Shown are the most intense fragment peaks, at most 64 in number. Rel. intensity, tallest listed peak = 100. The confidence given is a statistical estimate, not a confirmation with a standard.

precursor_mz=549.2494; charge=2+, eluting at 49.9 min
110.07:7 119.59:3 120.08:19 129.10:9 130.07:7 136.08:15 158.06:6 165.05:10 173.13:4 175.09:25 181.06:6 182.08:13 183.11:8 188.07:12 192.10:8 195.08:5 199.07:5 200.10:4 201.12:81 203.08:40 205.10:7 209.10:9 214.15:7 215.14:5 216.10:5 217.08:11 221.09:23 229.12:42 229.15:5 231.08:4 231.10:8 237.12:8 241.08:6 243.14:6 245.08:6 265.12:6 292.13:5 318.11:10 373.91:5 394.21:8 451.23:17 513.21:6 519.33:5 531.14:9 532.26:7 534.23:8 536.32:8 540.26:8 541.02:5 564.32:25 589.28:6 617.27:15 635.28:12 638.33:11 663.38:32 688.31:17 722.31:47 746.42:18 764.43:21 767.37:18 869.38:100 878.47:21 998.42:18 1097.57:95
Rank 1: VEFSTSGHAY, probability 99%
PTMs: none
Calculated mass: 1096.4825 Da
Backbone bonds with an ion: 6 of 9
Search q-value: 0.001
Protein match: Non-selective voltage-gated ion channel VDAC3 (VDAC3, Q9Y277)
Protein positions: 39-48
Measured neutral mass: 1096.484 Da
Explained peaks: imm H at 110.07 | imm F at 120.08 | imm Y at 136.08 | y1 at 182.08 | a2 at 201.12 | b2 at 229.12 | y5 at 534.23 | y6-H2O at 617.27 | y6 at 635.28 | y7 at 722.31 | y8 at 869.38 | y9 at 998.42

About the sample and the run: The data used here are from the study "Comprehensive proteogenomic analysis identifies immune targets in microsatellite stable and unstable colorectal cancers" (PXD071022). The material is from Homo sapiens. Recorded for this sample: material: primary tumor tissue (large intestine); clinical group: colorectal adenocarcinoma; extract: HLA class I peptides (W6/32 immunoprecipitation). Prep note: protease digestion skipped. Instrument used: Orbitrap Ascend.